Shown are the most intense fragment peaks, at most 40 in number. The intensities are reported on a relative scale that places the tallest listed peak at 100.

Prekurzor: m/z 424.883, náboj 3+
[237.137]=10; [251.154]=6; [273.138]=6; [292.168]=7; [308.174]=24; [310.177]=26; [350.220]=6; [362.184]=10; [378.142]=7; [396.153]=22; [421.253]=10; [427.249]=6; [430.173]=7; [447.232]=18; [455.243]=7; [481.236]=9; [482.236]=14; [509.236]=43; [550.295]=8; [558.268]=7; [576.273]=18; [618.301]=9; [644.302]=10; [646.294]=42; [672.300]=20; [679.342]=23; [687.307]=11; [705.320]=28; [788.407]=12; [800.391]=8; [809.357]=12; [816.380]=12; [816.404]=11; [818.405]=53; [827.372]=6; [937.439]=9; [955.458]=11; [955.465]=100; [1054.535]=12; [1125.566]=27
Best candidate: FAVHLEEHYK - high, 99%
Modifications: none
Molecular formula: C60H85N15O16
Theoretical neutral mass: 1271.6299 Da
Cleavages seen: 8 of 9
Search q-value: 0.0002
Neutral mass: 1271.627 Da
Fragment ions:
* 955.465 = y7
* 818.405 = y6
* 509.236 = internal-HLEE
* 705.320 = y5
* 1125.566 = y9
* 310.177 = y2
* 308.174 = internal-AVH
* 396.153 = internal-EEH
* 447.232 = y3
* 576.273 = y4
* 482.236 = b8^2+
* 1054.535 = y8
* 687.307 = y5-H2O
* 237.137 = internal-VH
* 421.253 = internal-AVHL
* 937.439 = y7-H2O
* 800.391 = y6-H2O
* 378.142 = internal-EEH-H2O
* 430.173 = internal-EHY
* 455.243 = b4
* 558.268 = y4-H2O
* 292.168 = y2-H2O
* 350.220 = internal-VHL

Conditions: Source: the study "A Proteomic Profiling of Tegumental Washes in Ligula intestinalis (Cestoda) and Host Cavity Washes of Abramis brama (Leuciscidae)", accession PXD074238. The sample: extract: PBS wash with protease inhibitors. Proteins were subjected to digestion with trypsin. Mass spectrometer used: timsTOF Pro.